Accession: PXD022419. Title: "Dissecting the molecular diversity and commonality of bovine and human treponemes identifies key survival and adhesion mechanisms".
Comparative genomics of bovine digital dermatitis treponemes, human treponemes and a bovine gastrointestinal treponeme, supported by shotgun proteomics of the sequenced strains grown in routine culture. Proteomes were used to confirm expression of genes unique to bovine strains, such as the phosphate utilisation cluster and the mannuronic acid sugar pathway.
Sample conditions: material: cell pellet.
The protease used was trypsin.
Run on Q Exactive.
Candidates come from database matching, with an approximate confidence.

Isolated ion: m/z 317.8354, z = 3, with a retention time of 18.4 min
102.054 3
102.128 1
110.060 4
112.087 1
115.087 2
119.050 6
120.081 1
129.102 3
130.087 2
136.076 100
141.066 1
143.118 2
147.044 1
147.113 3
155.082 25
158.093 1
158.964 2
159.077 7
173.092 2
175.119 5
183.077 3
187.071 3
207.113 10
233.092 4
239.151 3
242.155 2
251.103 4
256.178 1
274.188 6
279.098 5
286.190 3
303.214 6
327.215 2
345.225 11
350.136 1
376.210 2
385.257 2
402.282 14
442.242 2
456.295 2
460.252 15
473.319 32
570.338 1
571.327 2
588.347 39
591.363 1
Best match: EAYDAVRK
ID confidence: near certain
Modified residues: none | Formula: C41H66N12O14 | Calculated monoisotopic mass: 950.4821 Da | Explained intensity: 70% | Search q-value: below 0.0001 | Source protein: Small ribosomal subunit protein uS2 (rpsB, A0A0B7GX46) | Protein positions: 52-59 | Neutral mass: 950.484 Da | Stretches of unproven order: E1-A2
Ions assigned:
| m/z | ion |
|---|---|
| 102.054 | a1 |
| 112.087 | R-NH3 immonium |
| 129.102 | y1-H2O |
| 130.087 | y1-NH3 |
| 136.076 | Y immonium |
| 147.113 | y1 |
| 159.077 | internal DA-CO |
| 173.092 | a2 |
| 183.077 | b2-H2O |
| 187.071 | internal DA |
| 251.103 | internal YD-CO |
| 256.178 | internal VR |
| 279.098 | internal YD |
| 286.190 | y2-NH3 |
| 303.214 | y2 |
| 327.215 | internal AVR |
| 350.136 | internal AYD |
| 376.210 | y6(2+) |
| 385.257 | y3-NH3 |
| 402.282 | y3 |
| 442.242 | internal DAVR |
| 456.295 | y4-NH3 |
| 473.319 | y4 |
| 570.338 | y5-H2O |
| 588.347 | y5 |